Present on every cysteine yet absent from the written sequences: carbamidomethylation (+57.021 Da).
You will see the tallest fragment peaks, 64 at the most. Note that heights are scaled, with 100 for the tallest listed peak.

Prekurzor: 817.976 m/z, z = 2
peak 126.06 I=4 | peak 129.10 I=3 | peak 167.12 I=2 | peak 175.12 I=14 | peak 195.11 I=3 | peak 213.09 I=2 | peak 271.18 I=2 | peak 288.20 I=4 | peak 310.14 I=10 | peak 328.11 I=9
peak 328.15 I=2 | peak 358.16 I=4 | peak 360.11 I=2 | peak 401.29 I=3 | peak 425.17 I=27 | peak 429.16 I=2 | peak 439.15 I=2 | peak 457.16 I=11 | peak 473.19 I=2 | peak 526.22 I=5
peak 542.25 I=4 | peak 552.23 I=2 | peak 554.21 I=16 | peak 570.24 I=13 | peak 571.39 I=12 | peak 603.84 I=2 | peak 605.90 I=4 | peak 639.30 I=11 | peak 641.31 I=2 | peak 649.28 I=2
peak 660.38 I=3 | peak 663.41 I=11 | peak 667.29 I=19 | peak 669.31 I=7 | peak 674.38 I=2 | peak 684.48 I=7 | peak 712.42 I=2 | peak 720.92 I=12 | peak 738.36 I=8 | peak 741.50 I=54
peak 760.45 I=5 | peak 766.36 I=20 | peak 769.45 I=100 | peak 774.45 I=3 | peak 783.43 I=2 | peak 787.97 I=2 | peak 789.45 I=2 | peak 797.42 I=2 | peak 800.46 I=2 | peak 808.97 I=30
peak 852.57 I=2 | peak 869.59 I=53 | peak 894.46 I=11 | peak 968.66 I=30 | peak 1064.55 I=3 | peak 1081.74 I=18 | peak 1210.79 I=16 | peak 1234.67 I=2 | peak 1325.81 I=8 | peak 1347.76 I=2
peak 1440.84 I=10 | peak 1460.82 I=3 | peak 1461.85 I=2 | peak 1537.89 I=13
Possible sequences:
#1 PPDDELVKGLGLILR (99%)
Modified residues: none; Formula: C74H127N19O22; Monoisotopic mass: 1633.9403 Da; Backbone bonds with an ion: 13 of 14; Precursor neutral mass: 1633.937 Da; Residues the ladder does not order: G11-L12
Marked peaks: 167.12 a2, 175.12 y1, 195.11 b2, 213.09 int PD, 271.18 y2-NH3, 288.20 y2, 310.14 b3, 328.11 int PDD, 358.16 int DEL, 360.11 int DDE, 401.29 y3, 425.17 b4, 457.16 int PDDE, 473.19 int DDEL, 526.22 a5, 554.21 b5, 570.24 int PDDEL, 571.39 y5, 605.90 y11 2+, 639.30 a6, 649.28 b6-H2O, 663.41 y12 2+, 667.29 b6, 669.31 int PDDELV, 674.38 b13 2+, 684.48 y6, 712.42 y13-NH3 2+, 720.92 y13 2+, 738.36 a7, 741.50 y7, 760.45 y14-H2O 2+, 766.36 b7, 769.45 y14 2+, 808.97 prec-H2O 2+, 852.57 y8-NH3, 869.59 y8, 894.46 b8, 968.66 y9, 1064.55 b10, 1081.74 y10, 1210.79 y11, 1234.67 b12, 1325.81 y12, 1347.76 b13, 1440.84 y13, 1537.89 y14

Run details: Sample conditions: run type: standard. The data were collected using HCD fragmentation. No biological sample was used; the peptides were synthesised.